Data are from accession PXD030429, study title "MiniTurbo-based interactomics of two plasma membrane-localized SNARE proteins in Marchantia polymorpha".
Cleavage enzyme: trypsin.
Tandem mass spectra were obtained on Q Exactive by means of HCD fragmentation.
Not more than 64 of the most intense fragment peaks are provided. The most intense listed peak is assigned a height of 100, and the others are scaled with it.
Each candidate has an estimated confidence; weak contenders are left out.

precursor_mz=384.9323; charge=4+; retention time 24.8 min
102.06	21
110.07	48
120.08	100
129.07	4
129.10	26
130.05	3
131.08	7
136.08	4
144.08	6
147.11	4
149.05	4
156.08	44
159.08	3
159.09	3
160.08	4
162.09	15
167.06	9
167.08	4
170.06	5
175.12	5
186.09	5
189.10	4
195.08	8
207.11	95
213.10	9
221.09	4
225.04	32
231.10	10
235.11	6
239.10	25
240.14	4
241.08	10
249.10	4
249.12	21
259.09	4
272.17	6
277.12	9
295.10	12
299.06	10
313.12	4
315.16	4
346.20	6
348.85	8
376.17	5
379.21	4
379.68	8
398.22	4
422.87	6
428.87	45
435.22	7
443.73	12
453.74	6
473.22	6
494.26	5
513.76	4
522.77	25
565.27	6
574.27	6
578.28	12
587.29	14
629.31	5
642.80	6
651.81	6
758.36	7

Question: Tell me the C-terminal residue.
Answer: H, histidine.

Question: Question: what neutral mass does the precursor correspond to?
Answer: First m/z − 1.00728, then × 4: 1535.700 Da.

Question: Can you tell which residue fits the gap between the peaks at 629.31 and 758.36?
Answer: A gap of 129.05 fits glutamate (E), residue mass 129.04.

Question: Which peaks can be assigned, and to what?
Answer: [(156.08, "y1 +H"), (473.22, "y4 +PYG"), (629.31, "y5 +R"), (315.16, "y5(2+)"), (758.36, "y6 +E"), (379.68, "y6(2+)"), (443.73, "y7(2+) +K"), (494.26, "y8(2+) +T"), (522.77, "y9(2+) +G"), (348.85, "y9(3+)"), (587.29, "y10(2+) +E"), (651.81, "y11(2+) +E"), (235.11, "b2 +SF"), (435.22, "y7-NH3(2+)"), (513.76, "y9-H2O(2+)"), (578.28, "y10-H2O(2+)"), (642.80, "y11-H2O(2+)"), (207.11, "a2"), (131.08, "int GT-CO"), (159.08, "int GT"), (231.10, "int EE-CO"), (241.08, "int EE-H2O"), (249.12, "int FE-CO"), (259.09, "int EE"), (277.12, "int FE"), (102.06, "immonium E"), (110.07, "immonium H"), (120.08, "immonium F"), (136.08, "immonium Y")]

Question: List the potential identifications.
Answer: SFEEGTKERPYGH
Estimated probability: 99%